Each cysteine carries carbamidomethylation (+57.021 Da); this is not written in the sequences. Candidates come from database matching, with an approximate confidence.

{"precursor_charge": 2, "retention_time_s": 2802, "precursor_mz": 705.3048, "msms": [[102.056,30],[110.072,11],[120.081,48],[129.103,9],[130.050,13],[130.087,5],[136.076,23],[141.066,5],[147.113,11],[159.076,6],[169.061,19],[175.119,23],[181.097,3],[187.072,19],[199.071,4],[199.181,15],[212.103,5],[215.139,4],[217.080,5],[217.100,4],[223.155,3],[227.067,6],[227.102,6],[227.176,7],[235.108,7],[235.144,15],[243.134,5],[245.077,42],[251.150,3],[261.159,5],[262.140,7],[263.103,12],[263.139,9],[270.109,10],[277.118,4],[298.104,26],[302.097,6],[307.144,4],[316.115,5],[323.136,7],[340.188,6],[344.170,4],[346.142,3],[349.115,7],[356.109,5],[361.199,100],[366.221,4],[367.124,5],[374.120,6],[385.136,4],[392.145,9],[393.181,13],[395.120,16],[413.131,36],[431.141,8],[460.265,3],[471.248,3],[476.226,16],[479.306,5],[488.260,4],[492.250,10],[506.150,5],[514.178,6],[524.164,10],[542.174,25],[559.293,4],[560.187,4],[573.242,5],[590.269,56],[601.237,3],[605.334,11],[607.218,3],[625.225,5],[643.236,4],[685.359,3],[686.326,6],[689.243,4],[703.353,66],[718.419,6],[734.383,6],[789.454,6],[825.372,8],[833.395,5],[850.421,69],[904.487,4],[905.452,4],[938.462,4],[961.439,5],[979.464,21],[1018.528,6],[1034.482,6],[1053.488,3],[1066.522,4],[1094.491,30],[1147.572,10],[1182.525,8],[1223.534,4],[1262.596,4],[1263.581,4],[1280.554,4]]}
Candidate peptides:
- EGEDEFLNDWR [confident, 99%]
PTMs: none; Matched intensity: 62%; Protein's organism: Photorhabdus laumondii; Measured neutral mass: 1408.595 Da; Order taken from the database: none
Explained peaks:
a1+ 102.056
immonium F 120.081
a2+ 159.076
b2-H2O+ 169.061
y1+ 175.119
b2+ 187.072
internal-ED-CO 217.080
internal-ED-H2O 227.067
internal-ED 245.077
internal-FL 261.159
internal-EF 277.118
b3-H2O+ 298.104
internal-GED 302.097
b3+ 316.115
y2-NH3+ 344.170
internal-EDE-H2O 356.109
y2+ 361.199
internal-EDE 374.120
b4-H2O+ 413.131
b4+ 431.141
y3+ 476.226
b5-H2O+ 542.174
b5+ 560.187
y4-NH3+ 573.242
y4+ 590.269
y5-NH3+ 686.326
b6-H2O+ 689.243
y5+ 703.353
y6-NH3+ 833.395
y6+ 850.421
y7+ 979.464
y8+ 1094.491
y9+ 1223.534
y10+ 1280.554
Probably mixed in: FDENDAILVMDK/2 at m/z 705.34, with y1+ 147.113, y2+ 262.140, b2+ 263.103, b3+ 392.145, y3+ 393.181, y4+ 492.250, y5+ 605.334, y6+ 718.419, y7+ 789.454, y8+ 904.487, y9+ 1018.528, y10+ 1147.572, y11+ 1262.596

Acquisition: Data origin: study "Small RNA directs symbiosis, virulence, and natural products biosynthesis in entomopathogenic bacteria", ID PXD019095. The sample under study is from Photorhabdus laumondii. Digestion of the proteins employed trypsin. The spectra were recorded on Q Exactive.